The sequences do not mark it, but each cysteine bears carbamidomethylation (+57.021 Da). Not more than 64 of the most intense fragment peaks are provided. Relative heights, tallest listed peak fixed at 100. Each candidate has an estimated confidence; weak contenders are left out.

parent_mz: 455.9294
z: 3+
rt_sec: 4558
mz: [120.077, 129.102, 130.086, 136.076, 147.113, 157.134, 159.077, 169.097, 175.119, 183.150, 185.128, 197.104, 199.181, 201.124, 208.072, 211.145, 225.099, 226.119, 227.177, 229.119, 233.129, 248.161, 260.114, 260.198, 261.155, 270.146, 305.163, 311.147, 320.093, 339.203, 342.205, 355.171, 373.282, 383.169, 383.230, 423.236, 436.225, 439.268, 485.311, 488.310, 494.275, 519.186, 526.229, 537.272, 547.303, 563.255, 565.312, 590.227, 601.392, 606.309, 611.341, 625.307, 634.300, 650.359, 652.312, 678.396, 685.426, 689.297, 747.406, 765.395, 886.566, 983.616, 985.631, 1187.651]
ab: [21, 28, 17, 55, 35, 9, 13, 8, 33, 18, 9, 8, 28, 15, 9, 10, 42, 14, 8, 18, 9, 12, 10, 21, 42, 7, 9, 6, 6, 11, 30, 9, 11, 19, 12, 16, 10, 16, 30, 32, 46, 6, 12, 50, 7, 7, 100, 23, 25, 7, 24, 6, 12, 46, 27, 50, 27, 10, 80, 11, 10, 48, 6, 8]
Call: SASHPTALIDLIK
Confidence: 99%
Also possible: none in contention
Mods: none; Formula: C61H104N16O19; Error: +0.0 ppm; Intensity explained: 29%; Neutral mass: 1364.766 Da
Identified fragments: 129.10 is y1-H2O+ | 130.09 is y1-NH3+ | 147.11 is y1+ | 159.08 is b2+ | 260.20 is y2+ | 270.15 is internal PTA | 342.21 is internal LID | 355.17 is a4+ | 373.28 is y3+ | 383.17 is b4+ | 383.23 is internal PTAL | 488.31 is y4+ | 563.26 is b6-H2O+ | 601.39 is y5+ | 611.34 is internal PTALID | 634.30 is b7-H2O+ | 652.31 is b7+ | 765.40 is b8+ | 886.57 is y8+ | 983.62 is y9+

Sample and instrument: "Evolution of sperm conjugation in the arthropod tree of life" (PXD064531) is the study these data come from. Recorded for this sample: organism: Cuerna striata; material: spermatostyles (pooled from several males); extract: SDS-PAGE gel slice, in-gel tryptic digest; fraction: gel slice 4. Protease for the digest: trypsin. Instrument for these spectra: Orbitrap Fusion Lumos.